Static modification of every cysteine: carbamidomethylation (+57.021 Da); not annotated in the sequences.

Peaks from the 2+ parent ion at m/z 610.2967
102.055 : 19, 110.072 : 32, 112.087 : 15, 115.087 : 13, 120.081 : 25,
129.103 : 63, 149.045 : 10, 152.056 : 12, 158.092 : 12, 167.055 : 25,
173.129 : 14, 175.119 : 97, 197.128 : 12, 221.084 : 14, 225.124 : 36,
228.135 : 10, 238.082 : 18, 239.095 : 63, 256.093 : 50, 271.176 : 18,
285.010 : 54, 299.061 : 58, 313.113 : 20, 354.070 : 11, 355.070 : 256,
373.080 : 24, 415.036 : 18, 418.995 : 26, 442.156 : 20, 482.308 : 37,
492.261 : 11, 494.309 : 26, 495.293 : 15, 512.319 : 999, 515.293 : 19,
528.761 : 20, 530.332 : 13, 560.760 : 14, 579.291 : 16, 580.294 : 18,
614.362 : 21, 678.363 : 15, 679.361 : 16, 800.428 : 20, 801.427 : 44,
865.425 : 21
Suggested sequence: unidentified
Neutral mass: 1218.579 Da

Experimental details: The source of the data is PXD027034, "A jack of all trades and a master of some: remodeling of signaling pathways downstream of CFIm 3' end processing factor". The sample under study is from Homo sapiens. Recorded for this sample: material: cultured cells (cell line). Instrument: Q Exactive HF.